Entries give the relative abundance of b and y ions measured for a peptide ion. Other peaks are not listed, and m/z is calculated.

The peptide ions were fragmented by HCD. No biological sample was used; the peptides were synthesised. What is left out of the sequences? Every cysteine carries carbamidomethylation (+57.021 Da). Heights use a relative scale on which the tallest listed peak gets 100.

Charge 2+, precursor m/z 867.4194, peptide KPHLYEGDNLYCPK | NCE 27
mz:1605.737; relInt:2; id:y13+
mz:1508.684; relInt:12; id:y12+
mz:1490.673; relInt:14; id:b12+
mz:1371.625; relInt:13; id:y11+
mz:1330.643; relInt:8; id:b11+
mz:1258.541; relInt:27; id:y10+
mz:1167.579; relInt:5; id:b10+
mz:1095.478; relInt:9; id:y9+
mz:1054.495; relInt:2; id:b9+
mz:966.435; relInt:8; id:y8+
mz:940.452; relInt:5; id:b8+
mz:803.372; relInt:38; id:y13++
mz:794.387; relInt:10; id:y6+
mz:768.404; relInt:5; id:b6+
mz:754.846; relInt:100; id:y12++
mz:745.840; relInt:10; id:b12++
mz:680.344; relInt:1; id:y5+
mz:665.825; relInt:4; id:b11++
mz:639.361; relInt:3; id:b5+
mz:584.293; relInt:5; id:b10++
mz:567.260; relInt:4; id:y4+
mz:476.298; relInt:9; id:b4+
mz:404.196; relInt:16; id:y3+
mz:363.214; relInt:6; id:b3+
mz:244.166; relInt:29; id:y2+
mz:226.155; relInt:15; id:b2+
mz:147.113; relInt:2; id:y1+

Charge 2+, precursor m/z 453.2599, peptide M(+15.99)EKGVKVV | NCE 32
mz:788.433; relInt:13; id:b7+
mz:758.477; relInt:5; id:y7+
mz:689.365; relInt:67; id:b6+
mz:629.434; relInt:23; id:y6+
mz:561.270; relInt:100; id:b5+
mz:501.340; relInt:14; id:y5+
mz:462.202; relInt:21; id:b4+
mz:405.180; relInt:15; id:b3+
mz:394.720; relInt:100; id:b7++
mz:345.250; relInt:12; id:y3+
mz:345.186; relInt:25; id:b6++
mz:315.221; relInt:6; id:y6++
mz:277.085; relInt:29; id:b2+
mz:217.155; relInt:55; id:y2+
mz:118.086; relInt:27; id:y1+

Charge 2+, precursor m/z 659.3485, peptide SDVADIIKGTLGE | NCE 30
mz:1115.631; relInt:5; id:y11+
mz:1113.615; relInt:6; id:b11+
mz:1016.562; relInt:76; id:y10+
mz:1000.531; relInt:14; id:b10+
mz:945.525; relInt:73; id:y9+
mz:842.462; relInt:5; id:b8+
mz:830.498; relInt:35; id:y8+
mz:717.414; relInt:76; id:y7+
mz:714.367; relInt:11; id:b7+
mz:604.330; relInt:68; id:y6+
mz:601.283; relInt:29; id:b6+
mz:488.199; relInt:42; id:b5+
mz:476.235; relInt:6; id:y5+
mz:373.172; relInt:18; id:b4+
mz:318.166; relInt:10; id:y3+
mz:302.135; relInt:100; id:b3+
mz:205.082; relInt:54; id:y2+
mz:203.066; relInt:42; id:b2+
mz:148.060; relInt:41; id:y1+

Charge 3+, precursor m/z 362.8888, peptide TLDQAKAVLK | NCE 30
mz:872.520; relInt:13; id:y8+
mz:757.493; relInt:12; id:y7+
mz:728.394; relInt:5; id:b7+
mz:629.434; relInt:63; id:y6+
mz:558.397; relInt:23; id:y5+
mz:493.306; relInt:42; id:y9++
mz:436.764; relInt:100; id:y8++
mz:430.302; relInt:39; id:y4+
mz:414.235; relInt:3; id:b8++
mz:379.250; relInt:13; id:y7++
mz:359.265; relInt:14; id:y3+
mz:260.197; relInt:42; id:y2+
mz:215.139; relInt:26; id:b2+
mz:147.113; relInt:96; id:y1+

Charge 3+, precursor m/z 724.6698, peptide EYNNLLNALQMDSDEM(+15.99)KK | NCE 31
mz:1425.635; relInt:10; id:y12+
mz:1311.592; relInt:5; id:y11+
mz:1240.555; relInt:21; id:y10+
mz:1127.471; relInt:48; id:y9+
mz:999.412; relInt:73; id:y8+
mz:940.448; relInt:24; id:y16++
mz:932.447; relInt:15; id:b8+
mz:883.427; relInt:22; id:y15++
mz:868.372; relInt:55; id:y7+
mz:826.405; relInt:34; id:y14++
mz:769.863; relInt:100; id:y13++
mz:753.345; relInt:45; id:y6+
mz:747.367; relInt:5; id:b6+
mz:713.321; relInt:94; id:y12++
mz:666.313; relInt:15; id:y5+
mz:656.300; relInt:30; id:y11++
mz:634.283; relInt:16; id:b5+
mz:620.781; relInt:26; id:y10++
mz:564.239; relInt:18; id:y9++
mz:551.286; relInt:15; id:y4+
mz:521.199; relInt:4; id:b4+
mz:500.210; relInt:8; id:y8++
mz:434.689; relInt:5; id:y7++
mz:422.243; relInt:16; id:y3+
mz:407.156; relInt:4; id:b3+
mz:377.176; relInt:6; id:y6++
mz:293.113; relInt:20; id:b2+
mz:275.208; relInt:11; id:y2+
mz:147.113; relInt:20; id:y1+

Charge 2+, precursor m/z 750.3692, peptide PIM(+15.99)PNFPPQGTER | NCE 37
mz:1289.594; relInt:2; id:y11+
mz:1142.559; relInt:100; id:y10+
mz:1045.506; relInt:10; id:y9+
mz:931.463; relInt:20; id:y8+
mz:784.395; relInt:72; id:y7+
mz:687.342; relInt:18; id:y6+
mz:590.289; relInt:2; id:y5+
mz:571.783; relInt:1; id:y10++
mz:462.231; relInt:5; id:y4+
mz:392.701; relInt:10; id:y7++
mz:358.180; relInt:35; id:b3+
mz:344.175; relInt:2; id:y6++
mz:211.144; relInt:52; id:b2+
mz:175.119; relInt:12; id:y1+

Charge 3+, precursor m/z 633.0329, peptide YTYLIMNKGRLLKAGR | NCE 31
mz:867.514; relInt:32; id:y15++
mz:816.990; relInt:100; id:y14++
mz:735.458; relInt:71; id:y13++
mz:678.916; relInt:98; id:y12++
mz:657.441; relInt:2; id:y6+
mz:622.374; relInt:70; id:y11++
mz:620.829; relInt:1; id:b10++
mz:556.854; relInt:16; id:y10++
mz:544.357; relInt:2; id:y5+
mz:541.266; relInt:6; id:b4+
mz:514.268; relInt:2; id:b8++
mz:499.833; relInt:4; id:y9++
mz:435.785; relInt:5; id:y8++
mz:431.272; relInt:3; id:y4+
mz:428.182; relInt:12; id:b3+
mz:303.178; relInt:2; id:y3+
mz:265.118; relInt:30; id:b2+
mz:232.140; relInt:1; id:y2+
mz:175.119; relInt:4; id:y1+

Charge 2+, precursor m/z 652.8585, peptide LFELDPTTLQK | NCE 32
mz:1191.626; relInt:6; id:y10+
mz:1044.557; relInt:38; id:y9+
mz:915.515; relInt:33; id:y8+
mz:802.430; relInt:37; id:y7+
mz:687.404; relInt:100; id:y6+
mz:618.313; relInt:2; id:b5+
mz:590.351; relInt:4; id:y5+
mz:503.286; relInt:2; id:b4+
mz:489.303; relInt:10; id:y4+
mz:401.719; relInt:1; id:y7++
mz:390.202; relInt:26; id:b3+
mz:388.255; relInt:9; id:y3+
mz:344.205; relInt:7; id:y6++
mz:275.171; relInt:9; id:y2+
mz:261.160; relInt:50; id:b2+
mz:147.113; relInt:8; id:y1+

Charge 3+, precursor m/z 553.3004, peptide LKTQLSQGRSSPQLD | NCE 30
mz:1186.654; relInt:1; id:b11+
mz:762.928; relInt:5; id:b14++
mz:706.386; relInt:100; id:b13++
mz:671.409; relInt:1; id:b6+
mz:642.357; relInt:12; id:b12++
mz:593.831; relInt:33; id:b11++
mz:584.377; relInt:4; id:b5+
mz:550.315; relInt:2; id:b10++
mz:472.240; relInt:2; id:y4+
mz:471.293; relInt:2; id:b4+
mz:343.234; relInt:2; id:b3+
mz:336.208; relInt:2; id:b6++
mz:247.129; relInt:32; id:y2+
mz:242.186; relInt:10; id:b2+
mz:134.045; relInt:21; id:y1+

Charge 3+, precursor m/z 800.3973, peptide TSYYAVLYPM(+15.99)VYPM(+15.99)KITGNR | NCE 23
mz:1438.718; relInt:2; id:y12+
mz:1106.052; relInt:7; id:y18++
mz:1095.562; relInt:2; id:y9+
mz:1024.521; relInt:20; id:y17++
mz:961.467; relInt:2; id:b8+
mz:942.989; relInt:38; id:y16++
mz:932.498; relInt:3; id:y8+
mz:907.471; relInt:34; id:y15++
mz:857.936; relInt:50; id:y14++
mz:801.394; relInt:100; id:y13++
mz:798.403; relInt:6; id:b7+
mz:719.863; relInt:37; id:y12++
mz:685.319; relInt:8; id:b6+
mz:586.251; relInt:7; id:b5+
mz:548.284; relInt:2; id:y9++
mz:515.214; relInt:5; id:b4+
mz:466.753; relInt:2; id:y8++
mz:352.150; relInt:9; id:b3+
mz:189.087; relInt:5; id:b2+